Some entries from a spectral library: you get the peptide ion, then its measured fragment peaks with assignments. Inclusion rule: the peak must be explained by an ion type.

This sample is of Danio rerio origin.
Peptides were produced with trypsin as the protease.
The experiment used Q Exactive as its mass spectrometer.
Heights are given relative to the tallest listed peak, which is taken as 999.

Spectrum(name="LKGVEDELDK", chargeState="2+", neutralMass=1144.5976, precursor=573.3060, peak_list=[(84.045,74,"immonium E-H2O"),(84.081,378,"immonium K-NH3"),(86.097,249,"immonium L/I"),(102.055,62,"immonium E"),(129.102,999,"y1-H2O"),(130.086,79,"y1-NH3"),(147.113,141,"y1"),(242.186,52,"b2"),(262.140,63,"y2"),(375.223,45,"y3"),(504.266,30,"y4"),(508.252,47,"y9-NH3^2"),(516.764,133,"y9^2"),(748.331,48,"y6"),(847.399,30,"y7"),(904.425,349,"y8")])
Match probability: 0.99

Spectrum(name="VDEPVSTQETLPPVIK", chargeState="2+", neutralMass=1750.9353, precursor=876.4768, peak_list=[(129.102,174,"y1-H2O"),(130.087,112,"y1-NH3"),(147.113,244,"y1"),(187.109,126,"a2"),(215.103,211,"b2"),(344.145,209,"b3"),(385.208,227,"int. PVST"),(441.197,112,"b4"),(553.371,999,"y5"),(704.904,132,"y13^2"),(767.502,110,"y7"),(896.548,136,"y8"),(1125.656,134,"y10"),(1212.681,263,"y11")])
Match probability: 0.99

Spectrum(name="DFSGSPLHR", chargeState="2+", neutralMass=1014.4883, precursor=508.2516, peak_list=[(86.097,999,"immonium L/I"),(88.040,46,"a1"),(110.071,137,"immonium H"),(120.081,148,"immonium F"),(175.119,130,"y1"),(235.107,325,"a2"),(261.660,37,"y4^2"),(263.102,82,"b2"),(522.313,114,"y4"),(666.368,82,"y6"),(753.398,150,"y7")])
Match probability: 0.99

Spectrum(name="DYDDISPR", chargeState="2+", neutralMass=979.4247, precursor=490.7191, peak_list=[(70.066,339,"immonium P"),(86.097,999,"immonium L/I"),(88.039,107,"a1"),(136.075,302,"immonium Y"),(173.128,64,"int. IS-CO"),(175.118,184,"y1"),(201.123,118,"int. IS"),(251.102,826,"a2"),(255.144,114,"y2-NH3"),(272.172,120,"y2"),(279.097,93,"b2"),(359.202,148,"y3"),(472.287,231,"y4"),(587.312,175,"y5"),(702.338,311,"y6")])
Match probability: 0.99